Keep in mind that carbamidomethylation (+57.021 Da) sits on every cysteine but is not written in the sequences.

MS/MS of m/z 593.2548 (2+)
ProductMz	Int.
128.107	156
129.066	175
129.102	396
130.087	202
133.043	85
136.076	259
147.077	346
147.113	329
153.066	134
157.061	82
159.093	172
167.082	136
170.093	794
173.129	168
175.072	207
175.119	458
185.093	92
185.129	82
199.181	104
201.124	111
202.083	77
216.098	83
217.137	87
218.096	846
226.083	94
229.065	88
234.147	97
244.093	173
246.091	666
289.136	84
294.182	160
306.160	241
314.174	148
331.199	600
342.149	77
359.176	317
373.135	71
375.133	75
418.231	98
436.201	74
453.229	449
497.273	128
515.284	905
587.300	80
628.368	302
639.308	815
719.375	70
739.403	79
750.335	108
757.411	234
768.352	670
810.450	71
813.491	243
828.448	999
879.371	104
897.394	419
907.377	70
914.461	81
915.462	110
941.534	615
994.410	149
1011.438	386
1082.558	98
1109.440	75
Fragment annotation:
| m/z | ion |
|---|---|
| 147.077 | a2+ |
| 157.061 | b2-H2O+ |
| 159.093 | imm. W |
| 175.072 | b2+ |
| 175.119 | y1+ |
| 289.136 | y2-NH3+ |
| 306.160 | y2+ |
| 373.135 | int NEE |
| 436.201 | y3-NH3+ |
| 453.229 | y3+ |
| 639.308 | y4+ |
| 750.335 | y5-H2O+ |
| 768.352 | y5+ |
| 897.394 | y6+ |
| 994.410 | y7-NH3+ |
| 1011.438 | y7+ |
Peptide call: SSNEEWFMR
Probability: 99%
Lower-ranked matches: none found
Mass error: +2.5 ppm; Bond coverage: 7 of 8; Measured neutral mass: 1184.495 Da
Probably co-isolated: NMIAELPSPSK, 2+, precursor 593.81. Ions: y1+ 147.113, y2+ 234.147, b2+ 246.091, y3+ 331.199, b3+ 359.176, y4+ 418.231, y5+ 515.284, y6+ 628.368, y7+ 757.411, y8+ 828.448, y9+ 941.534

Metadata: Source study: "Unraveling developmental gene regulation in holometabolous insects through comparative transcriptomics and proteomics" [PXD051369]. organism=Bombyx mori. Proteins were digested with trypsin. Peptides were fragmented with HCD and the spectra were recorded on Orbitrap Exploris 480.